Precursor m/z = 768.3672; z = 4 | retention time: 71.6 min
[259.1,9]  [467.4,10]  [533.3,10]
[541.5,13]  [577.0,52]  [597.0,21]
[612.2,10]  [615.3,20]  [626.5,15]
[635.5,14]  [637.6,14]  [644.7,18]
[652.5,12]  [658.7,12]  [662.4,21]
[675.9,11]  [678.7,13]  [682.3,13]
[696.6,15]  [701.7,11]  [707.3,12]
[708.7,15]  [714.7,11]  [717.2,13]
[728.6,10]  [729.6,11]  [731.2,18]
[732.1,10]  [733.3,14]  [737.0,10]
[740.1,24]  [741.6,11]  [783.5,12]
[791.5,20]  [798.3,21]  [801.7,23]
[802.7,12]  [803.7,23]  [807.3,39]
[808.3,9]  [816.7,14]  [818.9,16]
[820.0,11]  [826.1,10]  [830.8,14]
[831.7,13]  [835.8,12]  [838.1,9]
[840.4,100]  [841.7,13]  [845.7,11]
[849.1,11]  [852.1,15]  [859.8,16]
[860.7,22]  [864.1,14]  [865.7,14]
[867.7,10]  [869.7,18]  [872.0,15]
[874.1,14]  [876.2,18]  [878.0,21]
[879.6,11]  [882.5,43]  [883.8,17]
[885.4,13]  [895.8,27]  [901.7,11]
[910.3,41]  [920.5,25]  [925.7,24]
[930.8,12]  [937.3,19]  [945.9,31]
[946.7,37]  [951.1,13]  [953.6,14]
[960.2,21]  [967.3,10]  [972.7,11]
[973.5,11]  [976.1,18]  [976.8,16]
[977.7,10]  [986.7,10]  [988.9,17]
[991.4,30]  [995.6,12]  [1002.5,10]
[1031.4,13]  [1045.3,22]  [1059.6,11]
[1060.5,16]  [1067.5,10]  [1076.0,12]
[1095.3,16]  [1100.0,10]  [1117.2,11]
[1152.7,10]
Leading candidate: AQSAQEPAVAQAVVEEAVATEAEEEEEGAK 0.99
Modifications: none | Chemical formula: C127H204N34O54 | Monoisotopic mass: 3069.4262 Da | Precursor mass error: +4.4 ppm | Backbone bonds with an ion: 14 of 29 | Source protein: IQ motif and SEC7 domain-containing protein 3 (Iqsec3, Q3TES0) | Position in protein: 555-584 | Precursor neutral mass: 3069.440 Da | Order taken from the database: A1-E6, P7-A8, V14-A17, V18-A19, E26-K30
Explained peaks: 533.3 -> y_5; 662.4 -> y_6; 920.5 -> y_8; 991.4 -> y_9; 910.3 -> y_17^2; 960.2 -> y_18^2; 995.6 -> y_19^2; 1059.6 -> y_20^2; 1095.3 -> y_21^2; 615.3 -> b_6; 783.5 -> b_8; 882.5 -> b_9; 1152.7 -> b_12; 577.0 -> b_12^2; 840.4 -> b_17^2; 925.7 -> b_19^2; 976.1 -> b_20^2; 259.1 -> a_3

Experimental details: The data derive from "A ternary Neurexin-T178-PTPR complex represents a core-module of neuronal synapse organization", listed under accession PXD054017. Organisms in this study: Mus musculus and Rattus norvegicus. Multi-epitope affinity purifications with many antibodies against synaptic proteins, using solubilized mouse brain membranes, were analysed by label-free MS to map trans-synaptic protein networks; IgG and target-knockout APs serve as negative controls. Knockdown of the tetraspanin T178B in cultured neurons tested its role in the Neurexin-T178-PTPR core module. Experimental condition: material: brain membrane fraction; treatment: control IgG affinity purification; method: Orbitrap Elite, CID top10. The digesting enzyme was trypsin. Fragmentation by CID. Fragments were measured at unit resolution, so match them within 0.5 m/z.